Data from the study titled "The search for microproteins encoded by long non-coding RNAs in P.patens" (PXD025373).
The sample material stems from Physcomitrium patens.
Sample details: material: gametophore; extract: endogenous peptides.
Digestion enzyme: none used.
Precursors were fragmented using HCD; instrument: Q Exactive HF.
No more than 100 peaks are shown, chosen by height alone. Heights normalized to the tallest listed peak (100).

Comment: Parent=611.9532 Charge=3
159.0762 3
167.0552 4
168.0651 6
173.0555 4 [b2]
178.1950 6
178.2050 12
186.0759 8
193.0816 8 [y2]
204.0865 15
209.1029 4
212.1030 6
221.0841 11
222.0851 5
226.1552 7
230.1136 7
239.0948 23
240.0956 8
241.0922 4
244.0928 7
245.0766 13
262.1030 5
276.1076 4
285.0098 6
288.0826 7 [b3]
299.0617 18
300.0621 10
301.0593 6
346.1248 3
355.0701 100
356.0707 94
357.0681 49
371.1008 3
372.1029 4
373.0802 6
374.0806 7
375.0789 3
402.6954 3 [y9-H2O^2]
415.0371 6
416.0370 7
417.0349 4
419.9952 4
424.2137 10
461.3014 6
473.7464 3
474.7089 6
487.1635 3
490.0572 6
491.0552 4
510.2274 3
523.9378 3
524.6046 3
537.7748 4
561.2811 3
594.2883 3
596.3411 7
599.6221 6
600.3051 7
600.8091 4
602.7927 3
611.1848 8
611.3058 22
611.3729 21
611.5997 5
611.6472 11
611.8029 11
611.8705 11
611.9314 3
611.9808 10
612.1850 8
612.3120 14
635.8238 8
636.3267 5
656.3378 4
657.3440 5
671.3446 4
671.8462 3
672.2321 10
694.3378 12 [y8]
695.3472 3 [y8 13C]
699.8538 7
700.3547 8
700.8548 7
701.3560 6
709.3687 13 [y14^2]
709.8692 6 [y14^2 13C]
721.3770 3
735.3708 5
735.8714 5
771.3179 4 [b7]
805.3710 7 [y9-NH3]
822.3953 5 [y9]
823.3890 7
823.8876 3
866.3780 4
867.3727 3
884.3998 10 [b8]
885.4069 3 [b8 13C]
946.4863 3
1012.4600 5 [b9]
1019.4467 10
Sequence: GDDEPKELQQGGKSTASS
Certainty: highly likely, 90%
Other candidates: none
Chemical formula: C73H120N22O33 | Precursor error: -0.6 ppm | Share of listed intensity explained: 10% | Backbone bonds with an ion: 8 of 17 | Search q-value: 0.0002 | Organism: Physcomitrium patens | Neutral mass: 1832.838 Da | Residues the ladder does not order: G1-D2, P5-E7, G11-A16